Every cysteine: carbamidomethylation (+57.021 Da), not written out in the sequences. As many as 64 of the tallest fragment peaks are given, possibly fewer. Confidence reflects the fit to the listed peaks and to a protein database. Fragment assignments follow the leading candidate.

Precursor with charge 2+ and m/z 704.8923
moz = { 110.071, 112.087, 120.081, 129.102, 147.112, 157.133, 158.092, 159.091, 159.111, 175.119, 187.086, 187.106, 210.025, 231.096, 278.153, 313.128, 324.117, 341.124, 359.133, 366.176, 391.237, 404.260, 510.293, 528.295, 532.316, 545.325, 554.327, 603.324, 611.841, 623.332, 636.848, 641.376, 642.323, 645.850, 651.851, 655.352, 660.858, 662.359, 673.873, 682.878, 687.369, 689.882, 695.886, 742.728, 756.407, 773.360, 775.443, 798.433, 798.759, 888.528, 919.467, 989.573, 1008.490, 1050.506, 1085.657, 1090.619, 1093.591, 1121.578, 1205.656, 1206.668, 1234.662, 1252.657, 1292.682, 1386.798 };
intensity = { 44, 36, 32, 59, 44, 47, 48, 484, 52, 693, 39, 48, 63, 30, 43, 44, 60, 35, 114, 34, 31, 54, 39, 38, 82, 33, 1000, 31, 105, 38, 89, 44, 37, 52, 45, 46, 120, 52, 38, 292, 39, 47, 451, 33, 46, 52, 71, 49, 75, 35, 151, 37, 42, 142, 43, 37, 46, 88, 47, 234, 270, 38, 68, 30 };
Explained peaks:
175.119,y1 +R
1085.657,y9
611.841,y10++ +D[+21.9819]
655.352,y11++ +S
187.106,b2 +VS
324.117,b3 +D[+21.9819]
1008.490,b9
1121.578,b10 +L
1234.662,b11 +I
158.092,y1-NH3
1205.656,y10-NH3
603.324,y10-NH3++
1292.682,y11-NH3
159.111,a2
1093.591,a10
1206.668,a11
695.886,precursor-H2O++
112.087,immonium R-NH3
Top hit: VSDTTLLQQLIR with a sodium ion in place of a proton (+21.982 Da) (unlocalised)
Chance of being right: 90%
Observed mass: 1407.770 Da

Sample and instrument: Organisms in this study: Leishmania tarentolae and Trypanosoma cruzi cruzi. Cleavage enzyme: trypsin. Instrument: Q Exactive.